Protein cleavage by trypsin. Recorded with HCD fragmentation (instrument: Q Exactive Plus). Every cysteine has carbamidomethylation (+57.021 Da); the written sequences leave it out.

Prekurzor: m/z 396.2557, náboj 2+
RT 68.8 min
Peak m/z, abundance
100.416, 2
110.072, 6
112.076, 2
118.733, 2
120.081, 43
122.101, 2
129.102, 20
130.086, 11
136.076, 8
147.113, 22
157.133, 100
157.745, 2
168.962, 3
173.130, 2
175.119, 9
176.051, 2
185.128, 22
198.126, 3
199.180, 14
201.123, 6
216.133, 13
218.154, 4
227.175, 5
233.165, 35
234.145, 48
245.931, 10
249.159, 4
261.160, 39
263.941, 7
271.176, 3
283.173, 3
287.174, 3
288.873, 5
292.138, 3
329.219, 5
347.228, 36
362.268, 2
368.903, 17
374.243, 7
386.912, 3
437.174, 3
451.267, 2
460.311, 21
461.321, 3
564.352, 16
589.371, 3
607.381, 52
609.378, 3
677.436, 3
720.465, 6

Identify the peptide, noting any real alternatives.
ALFLLSK
Estimated probability: 99%

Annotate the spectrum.
a2 (157.133); y5 (607.381); y2 (234.145); imm F (120.081); int LF (261.160); y3 (347.228); int LF-CO (233.165); y1 (147.113); b2 (185.128); y4 (460.311); y1-H2O (129.102); int LL-CO (199.180); y2-H2O (216.133); y1-NH3 (130.086); int LFL (374.243); int LS (201.123); y6 (720.465); y3-H2O (329.219); int LL (227.175); y5-H2O (589.371); int LS-CO (173.130)

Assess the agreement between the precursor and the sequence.
Theoretical m/z = 396.2549, thus error = +2.0 ppm.